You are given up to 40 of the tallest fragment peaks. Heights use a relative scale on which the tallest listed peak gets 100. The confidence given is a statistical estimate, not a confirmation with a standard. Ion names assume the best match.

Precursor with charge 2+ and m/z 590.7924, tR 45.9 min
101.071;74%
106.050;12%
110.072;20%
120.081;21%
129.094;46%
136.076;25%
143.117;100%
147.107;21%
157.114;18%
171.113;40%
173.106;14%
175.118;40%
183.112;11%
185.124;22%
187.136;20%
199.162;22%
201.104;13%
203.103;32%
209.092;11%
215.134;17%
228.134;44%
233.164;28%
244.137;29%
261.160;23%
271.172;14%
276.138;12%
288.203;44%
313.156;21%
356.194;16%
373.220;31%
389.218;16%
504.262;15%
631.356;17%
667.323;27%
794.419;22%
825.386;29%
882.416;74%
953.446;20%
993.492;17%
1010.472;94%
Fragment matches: [(175.12, "y_1"), (373.22, "y_3"), (504.26, "y_4"), (667.32, "y_5"), (825.39, "y_7"), (882.42, "y_8"), (953.45, "y_9"), (1010.47, "y_10"), (171.11, "b_2"), (228.13, "b_3"), (356.19, "b_5"), (143.12, "a_2"), (136.08, "imm. Y")]
Best hit: AVGAGGTYMPTR 0.99
Share of listed intensity explained: 47%
Bonds covered: 8 of 11
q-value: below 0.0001
Precursor neutral mass: 1179.570 Da
Order not shown by the fragments: A1-V2, G6-T7, P10-T11

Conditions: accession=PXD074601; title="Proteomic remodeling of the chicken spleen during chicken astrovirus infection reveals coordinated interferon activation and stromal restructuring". Biological source: Gallus gallus. Experimental condition: strain: specific-pathogen-free White Leghorn; material: spleen; time: 4 days post-infection. Protein cleavage by trypsin. What were the spectra measured on? Q Exactive.